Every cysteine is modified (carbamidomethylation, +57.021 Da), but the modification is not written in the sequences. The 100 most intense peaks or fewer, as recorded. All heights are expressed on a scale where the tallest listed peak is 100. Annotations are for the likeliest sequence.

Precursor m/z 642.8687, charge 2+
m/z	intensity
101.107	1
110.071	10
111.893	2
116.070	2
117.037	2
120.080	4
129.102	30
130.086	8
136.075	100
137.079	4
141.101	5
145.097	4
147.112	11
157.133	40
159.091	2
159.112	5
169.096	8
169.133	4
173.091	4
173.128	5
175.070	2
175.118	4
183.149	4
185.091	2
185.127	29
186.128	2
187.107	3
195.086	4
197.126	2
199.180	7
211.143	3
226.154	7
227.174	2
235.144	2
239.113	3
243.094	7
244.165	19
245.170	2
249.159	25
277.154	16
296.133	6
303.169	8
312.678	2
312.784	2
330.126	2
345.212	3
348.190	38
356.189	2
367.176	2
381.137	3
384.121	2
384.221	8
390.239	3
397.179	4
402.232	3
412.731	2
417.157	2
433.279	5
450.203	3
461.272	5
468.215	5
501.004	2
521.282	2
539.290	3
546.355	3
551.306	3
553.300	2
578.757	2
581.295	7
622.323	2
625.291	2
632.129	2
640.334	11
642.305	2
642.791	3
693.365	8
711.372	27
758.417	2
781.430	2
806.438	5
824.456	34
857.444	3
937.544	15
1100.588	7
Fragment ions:
147.112  y1 +K
244.165  y2 +P
345.212  y3 +T
402.232  y4 +G
539.290  y5 +H
640.334  y6 +T
711.372  y7 +A
356.189  y7++
824.456  y8 +I
412.731  y8++
937.544  y9 +L
1100.588  y10 +Y
185.127  b2 +AL
348.190  b3 +Y
461.272  b4 +L
521.282  b10++
129.102  y1-H2O
130.086  y1-NH3
226.154  y2-H2O
384.221  y4-H2O
622.323  y6-H2O
693.365  y7-H2O
806.438  y8-H2O
157.133  a2
433.279  a4
145.097  internal-AT-CO
173.091  internal-AT
195.086  internal-HG
199.180  internal-LI-CO
227.174  internal-LI
239.113  internal-TH
249.159  internal-LY-CO
277.154  internal-LY
296.133  internal-THG
390.239  internal-LYL
397.179  internal-THGT
101.107  K immonium
110.071  H immonium
136.075  Y immonium
137.079  Y immonium M+1
245.170  y2 M+1
Best hit: ALYLIATHGTPK
Confidence in the match: secure
Mods: none
Monoisotopic mass: 1283.7238 Da
Precursor error: -0.7 ppm
Bond coverage: 10 of 11
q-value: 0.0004
Observed mass: 1283.723 Da
Stretches of unproven order: A1-L2

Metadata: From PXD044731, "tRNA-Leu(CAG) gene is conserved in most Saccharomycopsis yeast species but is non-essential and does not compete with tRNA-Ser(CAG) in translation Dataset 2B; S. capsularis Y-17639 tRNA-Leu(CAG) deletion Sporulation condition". Source species: Saccharomycopsis capsularis. Sample details: strain: NRRL Y-17639; genotype: tRNA-Leu(CAG) deletion; material: cells; treatment: sporulation condition; medium: YM agar; time: 24 days at 25 °C. Digestion was done with trypsin. Instrument used: Q Exactive. Fragments with a clear isotope pattern were recalculated as singly charged ions.